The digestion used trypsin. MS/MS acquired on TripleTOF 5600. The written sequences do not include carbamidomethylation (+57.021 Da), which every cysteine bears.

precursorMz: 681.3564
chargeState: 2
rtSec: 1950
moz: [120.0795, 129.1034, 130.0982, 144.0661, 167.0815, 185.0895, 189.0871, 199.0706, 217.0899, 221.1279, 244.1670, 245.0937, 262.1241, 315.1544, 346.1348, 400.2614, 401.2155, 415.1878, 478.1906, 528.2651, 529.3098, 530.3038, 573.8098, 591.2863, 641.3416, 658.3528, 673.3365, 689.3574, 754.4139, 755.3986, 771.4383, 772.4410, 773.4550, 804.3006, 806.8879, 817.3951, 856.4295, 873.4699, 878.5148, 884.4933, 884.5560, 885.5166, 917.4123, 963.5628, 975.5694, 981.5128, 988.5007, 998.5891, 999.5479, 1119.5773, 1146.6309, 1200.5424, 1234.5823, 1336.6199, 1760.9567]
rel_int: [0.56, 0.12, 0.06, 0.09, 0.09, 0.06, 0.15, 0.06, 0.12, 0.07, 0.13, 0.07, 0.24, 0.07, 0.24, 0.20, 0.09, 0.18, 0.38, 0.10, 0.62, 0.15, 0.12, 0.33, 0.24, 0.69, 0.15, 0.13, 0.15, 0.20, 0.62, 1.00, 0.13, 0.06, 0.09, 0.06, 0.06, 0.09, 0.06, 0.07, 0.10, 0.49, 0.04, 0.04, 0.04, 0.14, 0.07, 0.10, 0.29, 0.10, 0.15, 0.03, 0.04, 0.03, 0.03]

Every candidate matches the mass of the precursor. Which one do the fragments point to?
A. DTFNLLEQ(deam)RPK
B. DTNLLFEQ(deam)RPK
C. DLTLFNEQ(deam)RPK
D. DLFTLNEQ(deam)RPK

Final answer: A, DTFNLLEQ(deam)RPK. b and y ions matched: 7 for A, 4 for B, 4 for C and 4 for D.

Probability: 0.85
Close rivals: DTFNLLEQR(cit)PK (0.10)
Fragment ions (first sequence): 658.3528 [y5] | 529.3098 [y4] | 771.4383 [y6] | 120.0795 [imm. F] | 478.1906 [b4] | 591.2863 [b5] | 346.1348 [b3-H2O] | 400.2614 [y3] | 754.4139 [y6-NH3] | 189.0871 [a2] | 244.1670 [y2] | 129.1034 [y1-H2O] | 199.0706 [b2-H2O]